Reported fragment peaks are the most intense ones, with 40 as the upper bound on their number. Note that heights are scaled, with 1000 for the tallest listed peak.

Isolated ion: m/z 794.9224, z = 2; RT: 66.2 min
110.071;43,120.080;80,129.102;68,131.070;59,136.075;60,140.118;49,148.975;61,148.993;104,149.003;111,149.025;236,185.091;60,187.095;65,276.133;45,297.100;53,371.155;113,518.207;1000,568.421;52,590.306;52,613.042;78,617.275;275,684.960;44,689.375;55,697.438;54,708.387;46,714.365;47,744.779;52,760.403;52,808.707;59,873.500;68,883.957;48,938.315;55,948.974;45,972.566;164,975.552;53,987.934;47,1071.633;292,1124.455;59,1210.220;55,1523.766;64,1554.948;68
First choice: FQKWVALVVPSGEE - 99%
PTMs: none | Precursor error: +0.3 ppm | Matched intensity: 54% | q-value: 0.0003
Fragment ions: {"518.207": "y5", "617.275": "y6 +V", "276.133": "b2 +FQ", "590.306": "b4 +KW", "689.375": "b5 +V", "873.500": "b7 +AL", "972.566": "b8 +V", "1071.633": "b9 +V", "185.091": "int. PS", "371.155": "int. PSGE", "120.080": "Imm-F"}

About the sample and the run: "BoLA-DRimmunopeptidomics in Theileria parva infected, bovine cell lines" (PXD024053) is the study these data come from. The origin of the sample is Bos taurus. Data were acquired on peptides that had not been treated with a protease.